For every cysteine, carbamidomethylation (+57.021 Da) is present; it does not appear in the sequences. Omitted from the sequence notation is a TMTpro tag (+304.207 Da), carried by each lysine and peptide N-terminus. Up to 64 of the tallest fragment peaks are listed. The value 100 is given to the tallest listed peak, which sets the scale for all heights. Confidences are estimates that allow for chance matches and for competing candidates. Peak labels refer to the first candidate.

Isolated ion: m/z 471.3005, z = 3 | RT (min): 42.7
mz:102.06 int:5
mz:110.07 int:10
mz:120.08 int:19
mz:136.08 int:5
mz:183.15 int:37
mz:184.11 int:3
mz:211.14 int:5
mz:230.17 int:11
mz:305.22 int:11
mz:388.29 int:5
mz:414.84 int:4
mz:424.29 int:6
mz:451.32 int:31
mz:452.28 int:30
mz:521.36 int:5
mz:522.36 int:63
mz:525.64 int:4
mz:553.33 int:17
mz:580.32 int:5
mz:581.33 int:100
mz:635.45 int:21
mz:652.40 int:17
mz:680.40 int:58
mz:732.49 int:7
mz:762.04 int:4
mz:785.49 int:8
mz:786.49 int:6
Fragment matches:
immonium E	102.06
immonium F	120.08
int. PI-CO	183.15
int. PI	211.14
tag ion	305.22
a1	424.29
y1	451.32
b1	452.28
y2	522.36
a2	553.33
b2	581.33
y3	635.45
a3	652.40
b3	680.40
y4	732.49
Rank 1: FEVPIAK
Posterior probability: 0.99
Competing matches: none found
PTMs: only the fixed ones
Elemental formula: C55[13C]14H112N10[15N]4O16
Monoisotopic mass: 1410.8732 Da
Precursor error: +4.6 ppm
Share of listed intensity explained: 86%
Source protein: COMM domain-containing protein 5 (Commd5, Q8R395)
Protein's organism: Mus musculus

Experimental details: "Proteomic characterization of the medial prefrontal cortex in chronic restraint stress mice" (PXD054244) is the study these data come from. The analysed material came from Mus musculus. Conditions of this sample: material: medial prefrontal cortex. The digesting enzyme was trypsin. The measurements were made on Orbitrap Fusion Lumos.